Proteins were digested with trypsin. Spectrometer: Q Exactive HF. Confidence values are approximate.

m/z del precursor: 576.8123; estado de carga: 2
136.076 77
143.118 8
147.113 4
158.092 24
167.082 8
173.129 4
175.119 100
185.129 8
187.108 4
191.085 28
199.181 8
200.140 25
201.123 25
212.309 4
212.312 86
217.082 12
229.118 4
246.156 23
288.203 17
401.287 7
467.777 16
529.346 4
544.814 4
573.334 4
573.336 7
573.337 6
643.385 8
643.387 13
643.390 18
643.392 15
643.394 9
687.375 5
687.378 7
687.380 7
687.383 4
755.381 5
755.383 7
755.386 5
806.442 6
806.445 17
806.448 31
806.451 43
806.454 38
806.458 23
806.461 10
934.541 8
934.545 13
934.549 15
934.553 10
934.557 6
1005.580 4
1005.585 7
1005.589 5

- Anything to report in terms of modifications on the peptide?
  Yes; oxidation on M1.

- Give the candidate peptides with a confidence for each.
  M[Oxidation]AKYNQLLR (confidence 0.99)

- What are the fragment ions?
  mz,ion
175.119,y1+
288.203,y2+
401.287,y3+
529.346,y4+
643.390,y5+
806.451,y6+
934.545,y7+
467.777,y7++
1005.585,y8+
158.092,y1-NH3+
191.085,a2+
544.814,precursor-CH4SO++
200.140,internal AK
136.076,imm. Y

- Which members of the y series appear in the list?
  y1, y2, y3, y4, y5, y6, y7 and y8.

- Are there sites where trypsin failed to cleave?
  The enzyme failed to cut after K3, giving a count of 1.

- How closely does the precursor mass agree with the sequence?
  Expected m/z 576.8133; deviation -1.8 ppm.